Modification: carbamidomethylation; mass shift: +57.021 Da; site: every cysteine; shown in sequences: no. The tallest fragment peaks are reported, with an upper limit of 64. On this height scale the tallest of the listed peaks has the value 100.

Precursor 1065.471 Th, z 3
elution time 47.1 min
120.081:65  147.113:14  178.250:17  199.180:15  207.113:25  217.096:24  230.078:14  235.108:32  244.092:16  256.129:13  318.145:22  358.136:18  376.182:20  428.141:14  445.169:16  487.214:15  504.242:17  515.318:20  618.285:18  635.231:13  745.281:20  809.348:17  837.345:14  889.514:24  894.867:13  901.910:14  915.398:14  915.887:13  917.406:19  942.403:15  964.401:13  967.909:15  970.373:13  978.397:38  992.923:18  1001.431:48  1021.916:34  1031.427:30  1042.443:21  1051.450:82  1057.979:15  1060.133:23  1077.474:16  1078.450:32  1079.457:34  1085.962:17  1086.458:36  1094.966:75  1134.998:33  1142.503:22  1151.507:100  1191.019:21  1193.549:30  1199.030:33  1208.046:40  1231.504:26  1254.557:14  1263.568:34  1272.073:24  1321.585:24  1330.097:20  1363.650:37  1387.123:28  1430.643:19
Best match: FSTSNDQIISPASQMALGDIYANNNQNDK, carrying a calcium ion in place of two protons (+37.947 Da) at an undetermined site (confidence 0.40)
Peak annotations:
120.081:65 [imm(F)]  147.113:14 [y1]  178.250:17 [?]  199.180:15 [?]  207.113:25 [a2]  217.096:24 [b2-H2O]  230.078:14 [int ND]  235.108:32 [b2]  244.092:16 [int DQ]  256.129:13 [int SPA]  318.145:22 [b3-H2O]  358.136:18 [int NDQ]  376.182:20 [y3]  428.141:14 [?]  445.169:16 [int SNDQ]  487.214:15 [y4-NH3]  504.242:17 [y4]  515.318:20 [?]  618.285:18 [y5]  635.231:13 [b6-NH3]  745.281:20 [?]  809.348:17 [?]  837.345:14 [?]  889.514:24 [?]  894.867:13 [?]  901.910:14 [?]  915.398:14 [?]  915.887:13 [?]  917.406:19 [y8]  942.403:15 [?]  964.401:13 [?]  967.909:15 [?]  970.373:13 [?]  978.397:38 [?]  992.923:18 [?]  1001.431:48 [?]  1021.916:34 [?]  1031.427:30 [?]  1042.443:21 [y19-H2O^2+]  1051.450:82 [y19^2+]  1057.979:15 [?]  1060.133:23 [?]  1077.474:16 [?]  1078.450:32 [?]  1079.457:34 [?]  1085.962:17 [y20-H2O^2+]  1086.458:36 [y20-NH3^2+]  1094.966:75 [y20^2+]  1134.998:33 [?]  1142.503:22 [y21-H2O^2+]  1151.507:100 [y21^2+]  1191.019:21 [?]  1193.549:30 [y10]  1199.030:33 [?]  1208.046:40 [y22^2+]  1231.504:26 [?]  1254.557:14 [?]  1263.568:34 [y23-NH3^2+]  1272.073:24 [y23^2+]  1321.585:24 [?]  1330.097:20 [?]  1363.650:37 [?]  1387.123:28 [?]  1430.643:19 [?]

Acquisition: Species of origin: Prevotella intermedia ATCC 25611 = DSM 20706. Experimental condition: strain: ATCC 25611. Proteins were proteolysed with trypsin. Acquisition instrument: Orbitrap Fusion Lumos.